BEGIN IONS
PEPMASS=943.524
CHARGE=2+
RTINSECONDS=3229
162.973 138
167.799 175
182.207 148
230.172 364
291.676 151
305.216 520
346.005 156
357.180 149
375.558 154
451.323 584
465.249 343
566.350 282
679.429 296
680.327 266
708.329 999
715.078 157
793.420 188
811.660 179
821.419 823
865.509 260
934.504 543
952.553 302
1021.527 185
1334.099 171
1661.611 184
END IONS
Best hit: (tmtpro)-C(cam)NEIISWLDK(tmtpro) (firm)
Mods: a TMTpro tag on the N-terminus, carbamidomethylation on C1 and a TMTpro tag on K10; Chemical formula: C72[13C]14H138N16[15N]4O24S; Backbone bonds with an ion: 8 of 9; Protein match: Heat shock cognate 71 kDa protein (Hspa8, P63017); Residues: 574-583; Neutral mass: 1885.033 Da
Identified fragments: 305.216 tag ion | 357.180 internal NEI | 451.323 y1 | 465.249 b1 | 566.350 y2 | 679.429 y3 | 680.327 a3 | 708.329 b3 | 793.420 a4 | 821.419 b4 | 865.509 y4 | 934.504 b5 | 952.553 y5 | 1021.527 b6

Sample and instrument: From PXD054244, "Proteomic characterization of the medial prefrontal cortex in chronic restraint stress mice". The sample comes from Mus musculus. Experimental condition: material: medial prefrontal cortex. The protease used was trypsin. Source instrument: Orbitrap Fusion Lumos.